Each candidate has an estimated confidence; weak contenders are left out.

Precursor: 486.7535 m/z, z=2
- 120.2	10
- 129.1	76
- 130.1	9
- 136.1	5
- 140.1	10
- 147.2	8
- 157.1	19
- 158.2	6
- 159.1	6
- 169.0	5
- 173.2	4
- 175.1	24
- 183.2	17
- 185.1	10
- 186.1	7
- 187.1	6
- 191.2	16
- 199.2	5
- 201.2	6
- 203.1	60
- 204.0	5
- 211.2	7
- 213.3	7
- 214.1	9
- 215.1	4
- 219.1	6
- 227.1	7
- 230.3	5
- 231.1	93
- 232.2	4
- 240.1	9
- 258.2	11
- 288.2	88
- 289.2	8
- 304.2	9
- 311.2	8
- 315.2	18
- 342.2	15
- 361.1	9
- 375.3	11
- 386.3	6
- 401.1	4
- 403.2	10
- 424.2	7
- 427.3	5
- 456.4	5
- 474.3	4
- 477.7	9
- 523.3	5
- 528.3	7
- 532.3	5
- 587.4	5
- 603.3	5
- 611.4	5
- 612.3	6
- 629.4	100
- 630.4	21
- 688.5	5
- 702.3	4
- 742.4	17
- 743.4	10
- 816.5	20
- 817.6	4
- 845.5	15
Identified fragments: y1 +R = 175.1, y2 +I = 288.2, y3 +D = 403.2, y4 +E = 532.3, y5 +P = 629.4, y5²⁺ = 315.2, y6 +I = 742.4, b2 +TE = 231.1, y1-H2O = 157.1, y5-H2O = 611.4, y5-NH3 = 612.3, b2-NH3 = 214.1, a2 = 203.1, prec-H2O²⁺ = 477.7, y5 iso1 = 630.4, y6 iso1 = 743.4
Matches:
1. TEIPEDIR, 99%
Modified residues: none
Chemical formula: C41H69N11O16
Bonds covered: 6 of 7
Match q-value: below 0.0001
Precursor neutral mass: 971.492 Da
Stretches of unproven order: T1-E2

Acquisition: Species: Mycolicibacterium smegmatis. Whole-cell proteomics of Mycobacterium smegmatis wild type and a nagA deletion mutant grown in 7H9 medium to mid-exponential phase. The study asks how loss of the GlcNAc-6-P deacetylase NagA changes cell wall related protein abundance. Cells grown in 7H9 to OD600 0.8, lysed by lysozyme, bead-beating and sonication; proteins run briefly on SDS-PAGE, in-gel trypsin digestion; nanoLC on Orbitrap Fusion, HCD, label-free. Conditions of this sample: material: whole cells; medium: Middlebrook 7H9; time: mid-exponential phase (OD600 0.8); genotype: nagA deletion mutant. Peptides were generated by digestion with trypsin. The experiment used Orbitrap Fusion as its mass spectrometer. Low-resolution MS/MS; allow 0.5 m/z on fragment masses.